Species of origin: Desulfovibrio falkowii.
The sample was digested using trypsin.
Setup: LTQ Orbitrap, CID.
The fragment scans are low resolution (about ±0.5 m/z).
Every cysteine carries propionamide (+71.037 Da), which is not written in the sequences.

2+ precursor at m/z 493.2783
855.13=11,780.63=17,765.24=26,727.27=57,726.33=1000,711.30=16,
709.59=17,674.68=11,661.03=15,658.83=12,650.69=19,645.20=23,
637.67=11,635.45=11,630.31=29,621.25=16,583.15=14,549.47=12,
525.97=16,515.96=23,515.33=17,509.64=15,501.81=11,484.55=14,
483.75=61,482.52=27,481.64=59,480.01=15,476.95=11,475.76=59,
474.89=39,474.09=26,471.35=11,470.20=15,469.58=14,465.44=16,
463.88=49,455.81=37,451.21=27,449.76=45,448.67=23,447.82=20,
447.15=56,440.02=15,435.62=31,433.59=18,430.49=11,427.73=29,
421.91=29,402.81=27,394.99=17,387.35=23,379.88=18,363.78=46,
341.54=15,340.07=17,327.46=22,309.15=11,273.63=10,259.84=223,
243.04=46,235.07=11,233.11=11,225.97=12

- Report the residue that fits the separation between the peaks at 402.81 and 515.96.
  Here the gap is 113.15, a match for leucine or isoleucine (L/I) with its residue mass of 113.08.

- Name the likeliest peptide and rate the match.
  MQPLLQQK, 0.95

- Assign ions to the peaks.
  259.84 (b2); 402.81 (y3); 427.73 (y7++); 515.96 (y4); 726.33 (y6); 727.27 (y6 isotope)

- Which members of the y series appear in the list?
  y3, y4, y6 and y7.

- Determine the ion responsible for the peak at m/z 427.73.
  The ion y7++ accounts for m/z 427.73: the last 7 residues (QPLLQQK), charge 2+.

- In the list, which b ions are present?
  b2.

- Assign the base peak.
  The ion y6 accounts for m/z 726.33: the last 6 residues (PLLQQK), charge 1+.